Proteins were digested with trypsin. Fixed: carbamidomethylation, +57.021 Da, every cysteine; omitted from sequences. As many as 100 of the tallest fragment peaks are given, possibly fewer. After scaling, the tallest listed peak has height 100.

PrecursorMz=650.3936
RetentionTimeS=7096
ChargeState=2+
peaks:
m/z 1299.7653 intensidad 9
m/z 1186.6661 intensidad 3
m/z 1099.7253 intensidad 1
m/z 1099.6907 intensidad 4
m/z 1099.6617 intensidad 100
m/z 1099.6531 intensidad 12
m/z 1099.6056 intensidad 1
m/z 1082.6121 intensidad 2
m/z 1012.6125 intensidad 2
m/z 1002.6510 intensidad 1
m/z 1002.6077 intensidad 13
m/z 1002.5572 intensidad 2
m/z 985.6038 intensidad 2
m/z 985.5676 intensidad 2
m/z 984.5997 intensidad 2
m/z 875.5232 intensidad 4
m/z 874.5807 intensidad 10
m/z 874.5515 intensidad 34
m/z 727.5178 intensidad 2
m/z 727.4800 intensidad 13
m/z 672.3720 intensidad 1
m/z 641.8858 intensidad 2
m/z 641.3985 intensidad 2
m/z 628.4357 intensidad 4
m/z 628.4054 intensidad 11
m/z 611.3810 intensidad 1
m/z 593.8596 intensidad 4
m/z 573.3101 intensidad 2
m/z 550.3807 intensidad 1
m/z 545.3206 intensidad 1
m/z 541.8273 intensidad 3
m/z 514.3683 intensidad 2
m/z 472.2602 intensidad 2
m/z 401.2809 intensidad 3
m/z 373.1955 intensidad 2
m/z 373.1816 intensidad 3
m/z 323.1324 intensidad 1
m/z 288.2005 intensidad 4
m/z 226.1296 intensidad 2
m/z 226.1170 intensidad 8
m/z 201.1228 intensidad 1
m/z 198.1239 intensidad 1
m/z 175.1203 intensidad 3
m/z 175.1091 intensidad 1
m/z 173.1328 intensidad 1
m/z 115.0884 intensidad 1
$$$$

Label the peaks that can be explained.
175.1203,y(1) +R
288.2005,y(2) +I
401.2809,y(3) +L
514.3683,y(4) +L
628.4054,y(5) +N
727.4800,y(6) +V
874.5515,y(7) +F
1002.6077,y(8) +Q
1099.6617,y(9) +P
593.8596,y(10)(2+) +S
201.1228,b(2) +LS
573.3101,b(5) +PQF
672.3720,b(6) +V
611.3810,y(5)-NH3
985.5676,y(8)-NH3
541.8273,y(9)-NH3(2+)
641.3985,parent-H2O(2+)
641.8858,parent-NH3(2+)
198.1239,int PQ-CO
226.1170,int PQ

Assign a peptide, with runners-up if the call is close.
LSPQFVNLLIR (almost certain)

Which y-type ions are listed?
y1, y2, y3, y4, y5, y6, y7, y8, y9 and y10.

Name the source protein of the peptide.
Programmed cell death protein 6 (D915_006755, A0A4E0R3X2), residues 104 to 114; the same sequence is also encoded elsewhere (other genes: 1).